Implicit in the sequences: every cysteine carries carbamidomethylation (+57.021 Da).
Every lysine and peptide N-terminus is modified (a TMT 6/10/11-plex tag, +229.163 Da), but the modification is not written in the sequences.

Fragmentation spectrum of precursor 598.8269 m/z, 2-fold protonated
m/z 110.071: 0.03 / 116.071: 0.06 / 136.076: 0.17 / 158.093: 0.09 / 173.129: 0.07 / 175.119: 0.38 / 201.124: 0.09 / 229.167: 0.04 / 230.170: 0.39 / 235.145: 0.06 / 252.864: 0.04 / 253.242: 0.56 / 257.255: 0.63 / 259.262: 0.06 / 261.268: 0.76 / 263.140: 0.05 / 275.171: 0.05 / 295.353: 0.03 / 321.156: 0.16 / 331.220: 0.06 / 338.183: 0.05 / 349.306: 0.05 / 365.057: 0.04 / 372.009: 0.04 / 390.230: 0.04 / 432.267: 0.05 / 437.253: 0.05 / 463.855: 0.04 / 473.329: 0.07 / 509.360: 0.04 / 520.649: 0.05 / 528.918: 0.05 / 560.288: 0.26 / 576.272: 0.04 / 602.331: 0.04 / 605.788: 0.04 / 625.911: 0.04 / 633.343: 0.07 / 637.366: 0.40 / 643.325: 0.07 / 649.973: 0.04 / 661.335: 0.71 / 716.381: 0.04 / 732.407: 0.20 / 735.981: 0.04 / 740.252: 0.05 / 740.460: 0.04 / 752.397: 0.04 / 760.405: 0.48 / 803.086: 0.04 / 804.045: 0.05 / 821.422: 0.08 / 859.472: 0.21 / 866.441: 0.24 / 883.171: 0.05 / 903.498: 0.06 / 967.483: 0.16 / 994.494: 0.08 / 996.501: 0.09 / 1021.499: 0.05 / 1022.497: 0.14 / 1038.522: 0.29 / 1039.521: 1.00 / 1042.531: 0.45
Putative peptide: TGGDTVVYR
Estimated confidence: secure, 99%
Competing matches: none close
Mods: only the fixed ones
Molecular formula: C49[13C]4H86N13[15N]O17
Monoisotopic mass: 1195.6400 Da
Matched intensity: 40%
Source protein: Endoplasmic reticulum resident protein 44 (MGAL_10B003642, A0A8B6H228)
Organism: Mytilus galloprovincialis
Observed mass: 1195.639 Da
Order taken from the database: none
Annotated peaks: 136.076 imm(Y), 158.093 y1-NH3, 175.119 y1, 230.170 tag ion, 321.156 y2-NH3, 331.220 b1, 338.183 y2, 437.253 y3, 560.288 b4, 633.343 a5, 637.366 y5, 643.325 b5-H2O, 661.335 b5, 732.407 a6, 752.397 y6, 760.405 b6, 859.472 b7, 866.441 y8

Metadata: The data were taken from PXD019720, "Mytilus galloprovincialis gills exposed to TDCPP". The material is from Mytilus galloprovincialis. Experimental condition: run type: fraction series; material: gills; mixed conditions: control, solvent control (acetone) and TDCPP 10 µg/L at 7 and 28 days; extract: high pH reversed-phase peptide fraction; fraction: fraction 2. Proteolysis was carried out with trypsin. The peptides were measured on LTQ Orbitrap Elite.